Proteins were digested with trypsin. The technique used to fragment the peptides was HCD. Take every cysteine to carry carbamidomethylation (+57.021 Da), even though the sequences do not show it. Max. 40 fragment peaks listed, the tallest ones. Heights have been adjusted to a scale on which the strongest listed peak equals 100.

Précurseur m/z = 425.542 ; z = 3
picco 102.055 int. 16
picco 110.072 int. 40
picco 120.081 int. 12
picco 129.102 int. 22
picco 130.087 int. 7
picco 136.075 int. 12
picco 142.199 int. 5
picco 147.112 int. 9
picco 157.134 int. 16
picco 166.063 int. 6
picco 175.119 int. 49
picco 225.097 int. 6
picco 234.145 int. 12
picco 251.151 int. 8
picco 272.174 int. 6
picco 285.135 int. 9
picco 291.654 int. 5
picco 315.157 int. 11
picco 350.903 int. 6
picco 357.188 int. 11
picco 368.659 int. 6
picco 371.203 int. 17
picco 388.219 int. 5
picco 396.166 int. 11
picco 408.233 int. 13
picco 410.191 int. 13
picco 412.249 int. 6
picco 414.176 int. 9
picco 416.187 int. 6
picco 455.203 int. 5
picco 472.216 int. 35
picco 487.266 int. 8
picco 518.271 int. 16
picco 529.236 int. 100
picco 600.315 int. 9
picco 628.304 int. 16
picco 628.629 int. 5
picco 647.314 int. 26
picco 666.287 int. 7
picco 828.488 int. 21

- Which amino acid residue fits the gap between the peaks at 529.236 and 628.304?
  The two peaks differ by 99.068; this matches valine (V), residue mass 99.068.

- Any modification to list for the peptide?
  None to report.

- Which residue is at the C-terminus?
  Lysine, K.

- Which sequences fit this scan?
  * RAEDGVEFHSK (confidence 99%)

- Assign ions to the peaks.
  529.236: b5
110.072: imm H
472.216: b4
647.314: y5
129.102: y1-H2O
371.203: y3
102.055: imm E
628.304: b6
518.271: y4
234.145: y2
120.081: imm F
315.157: y5-H2O++
396.166: EFH-H2O internal
357.188: b3
285.135: FH internal
147.112: y1
414.176: EFH internal
130.087: y1-NH3
225.097: HS internal

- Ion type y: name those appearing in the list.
  y1, y2, y3, y4 and y5.

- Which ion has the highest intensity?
  m/z 529.236: b5, the first 5 residues (RAEDG), charge 1+.